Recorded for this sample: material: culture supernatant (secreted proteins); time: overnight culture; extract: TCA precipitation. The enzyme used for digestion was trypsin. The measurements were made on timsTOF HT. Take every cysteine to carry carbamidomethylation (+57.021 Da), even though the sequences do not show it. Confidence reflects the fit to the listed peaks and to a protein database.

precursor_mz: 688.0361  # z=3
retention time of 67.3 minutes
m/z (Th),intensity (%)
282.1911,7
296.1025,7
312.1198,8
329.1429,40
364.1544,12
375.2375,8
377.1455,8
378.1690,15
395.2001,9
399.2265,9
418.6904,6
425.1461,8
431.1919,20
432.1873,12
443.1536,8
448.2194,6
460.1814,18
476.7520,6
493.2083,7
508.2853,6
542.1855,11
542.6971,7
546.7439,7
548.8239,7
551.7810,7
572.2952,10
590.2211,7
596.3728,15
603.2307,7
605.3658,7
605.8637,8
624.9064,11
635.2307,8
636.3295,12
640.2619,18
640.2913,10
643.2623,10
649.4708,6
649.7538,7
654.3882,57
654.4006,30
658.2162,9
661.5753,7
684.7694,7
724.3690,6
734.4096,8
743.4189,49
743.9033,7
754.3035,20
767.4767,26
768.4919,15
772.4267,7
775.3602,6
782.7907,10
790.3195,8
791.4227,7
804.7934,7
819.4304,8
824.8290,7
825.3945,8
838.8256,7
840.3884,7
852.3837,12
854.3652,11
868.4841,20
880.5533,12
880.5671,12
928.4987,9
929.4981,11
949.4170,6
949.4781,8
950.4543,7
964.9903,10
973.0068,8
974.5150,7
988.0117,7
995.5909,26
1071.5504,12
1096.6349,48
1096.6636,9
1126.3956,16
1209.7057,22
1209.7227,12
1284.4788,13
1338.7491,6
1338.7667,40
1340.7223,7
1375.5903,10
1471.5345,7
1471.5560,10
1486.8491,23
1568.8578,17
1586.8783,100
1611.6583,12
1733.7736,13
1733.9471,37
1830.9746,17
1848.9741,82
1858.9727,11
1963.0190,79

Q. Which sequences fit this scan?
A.
- VNDFTFEITDLLGHSLIK: 0.99

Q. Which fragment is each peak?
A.
* 312.1198 = b(3)-NH3
* 329.1429 = b(3)
* 375.2375 = y(7)-H2O²⁺
* 377.1455 = internal NDF
* 378.1690 = internal TFE
* 399.2265 = internal DLLG
* 548.8239 = y(10)²⁺
* 605.3658 = y(11)²⁺
* 605.8637 = y(11)²⁺ isotope
* 654.3882 = y(6)
* 734.4096 = y(13)-H2O²⁺
* 743.4189 = y(13)²⁺
* 767.4767 = y(7)
* 880.5671 = y(8)
* 949.4170 = b(8)-NH3
* 949.4781 = b(17)-H2O²⁺
* 973.0068 = y(17)-H2O²⁺
* 995.5909 = y(9)
* 1096.6349 = y(10)
* 1209.7227 = y(11)
* 1338.7667 = y(12)
* 1568.8578 = y(14)-H2O
* 1586.8783 = y(14)
* 1733.9471 = y(15)
* 1830.9746 = y(16)-H2O
* 1848.9741 = y(16)
* 1963.0190 = y(17)